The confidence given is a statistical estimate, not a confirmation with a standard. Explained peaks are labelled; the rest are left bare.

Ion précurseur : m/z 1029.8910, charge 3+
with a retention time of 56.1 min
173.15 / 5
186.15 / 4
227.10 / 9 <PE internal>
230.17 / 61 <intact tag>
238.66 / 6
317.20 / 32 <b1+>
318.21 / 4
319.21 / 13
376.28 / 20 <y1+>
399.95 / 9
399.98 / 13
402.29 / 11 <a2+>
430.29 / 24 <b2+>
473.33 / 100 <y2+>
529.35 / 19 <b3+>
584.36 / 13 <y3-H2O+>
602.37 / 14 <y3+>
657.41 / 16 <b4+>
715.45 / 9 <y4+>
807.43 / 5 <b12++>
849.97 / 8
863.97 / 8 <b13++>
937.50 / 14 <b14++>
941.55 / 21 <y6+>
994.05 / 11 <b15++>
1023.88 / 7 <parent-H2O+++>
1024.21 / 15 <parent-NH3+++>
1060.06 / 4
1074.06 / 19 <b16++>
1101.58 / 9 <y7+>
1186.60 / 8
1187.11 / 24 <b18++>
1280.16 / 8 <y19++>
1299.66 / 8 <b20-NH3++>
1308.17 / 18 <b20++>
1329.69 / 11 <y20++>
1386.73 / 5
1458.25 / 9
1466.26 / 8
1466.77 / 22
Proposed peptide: [+229.1629]-SLVQNNC[+57.0215]LSRPN[+0.9840]IFLC[+57.0215]PEIEPK[+229.1629] - 40%; or [+229.1629]-SLVQNN[+0.9840]C[+57.0215]LSRPNIFLC[+57.0215]PEIEPK[+229.1629] - 25%; or [+229.1629]-SLVQN[+0.9840]NC[+57.0215]LSRPNIFLC[+57.0215]PEIEPK[+229.1629] - 20%
Measured neutral mass: 3086.651 Da

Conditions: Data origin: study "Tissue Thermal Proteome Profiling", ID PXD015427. Taxonomy: Rattus norvegicus. Proteins were subjected to digestion with trypsin. Precursors were fragmented using HCD; instrument: Q Exactive.